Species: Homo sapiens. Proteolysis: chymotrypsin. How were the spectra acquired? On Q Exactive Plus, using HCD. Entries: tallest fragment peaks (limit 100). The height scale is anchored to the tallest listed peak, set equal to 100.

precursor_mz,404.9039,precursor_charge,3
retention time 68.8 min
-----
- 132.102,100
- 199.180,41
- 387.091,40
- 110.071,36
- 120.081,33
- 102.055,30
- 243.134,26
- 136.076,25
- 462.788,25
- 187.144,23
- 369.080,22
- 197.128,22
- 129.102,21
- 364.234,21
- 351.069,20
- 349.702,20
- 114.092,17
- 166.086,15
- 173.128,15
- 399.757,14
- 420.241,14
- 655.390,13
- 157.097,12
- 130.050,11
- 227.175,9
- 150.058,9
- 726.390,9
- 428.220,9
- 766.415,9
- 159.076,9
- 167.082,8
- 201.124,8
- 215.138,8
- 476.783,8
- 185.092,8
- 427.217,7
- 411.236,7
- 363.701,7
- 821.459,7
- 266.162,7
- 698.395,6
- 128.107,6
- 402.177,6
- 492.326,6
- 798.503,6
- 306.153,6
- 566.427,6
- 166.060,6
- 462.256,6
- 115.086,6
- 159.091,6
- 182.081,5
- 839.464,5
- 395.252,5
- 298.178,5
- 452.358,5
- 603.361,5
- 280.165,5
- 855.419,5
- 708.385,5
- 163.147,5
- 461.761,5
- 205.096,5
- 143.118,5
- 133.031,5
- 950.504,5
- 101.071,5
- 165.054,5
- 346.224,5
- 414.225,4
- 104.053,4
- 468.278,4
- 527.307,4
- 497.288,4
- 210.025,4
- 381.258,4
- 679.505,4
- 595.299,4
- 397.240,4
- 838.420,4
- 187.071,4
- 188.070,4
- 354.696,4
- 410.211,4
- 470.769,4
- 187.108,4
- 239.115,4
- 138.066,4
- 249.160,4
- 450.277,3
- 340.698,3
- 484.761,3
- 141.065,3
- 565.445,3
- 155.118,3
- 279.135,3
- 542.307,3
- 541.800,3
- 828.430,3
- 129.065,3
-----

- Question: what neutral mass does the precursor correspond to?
  Multiplying (m/z − 1.00728) by 3 gives a neutral mass of 1211.690 Da.

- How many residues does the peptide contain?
  10 residues long.

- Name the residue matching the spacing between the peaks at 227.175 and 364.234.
  The distance between the peaks is 137.059, which fits the residue mass of histidine (H), 137.059.

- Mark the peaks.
  - y1 +L, 132.102
- b2 +II, 227.175
- b3 +H, 364.234
- b4 +K, 492.326
- b5 +Y, 655.390
- b7++ +PS, 420.241
- b8++ +L, 476.783
- y1-H2O, 114.092
- y2-H2O, 243.134
- y8-H2O++, 484.761
- y9-NH3++, 541.800
- b3-H2O, 346.224
- b7-H2O, 821.459
- b7-H2O++, 411.236
- a2, 199.180
- int. PSL-H2O, 280.165
- int. PSL, 298.178
- int. PSLE, 427.217
- int. IHKY, 542.307
- E immonium, 102.055
- H immonium, 110.071
- Y immonium, 136.076

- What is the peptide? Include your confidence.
  IIHKYPSLEL (0.99)

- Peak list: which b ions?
  b2, b3, b4, b5, b7 and b8.

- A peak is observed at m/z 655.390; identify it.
  The annotation at m/z 655.390 is b5, which stands for the first 5 residues (IIHKY), charge 1+.

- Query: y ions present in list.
  y1.

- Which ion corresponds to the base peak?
  That peak, m/z 132.102, is y1: the last residue (L), charge 1+.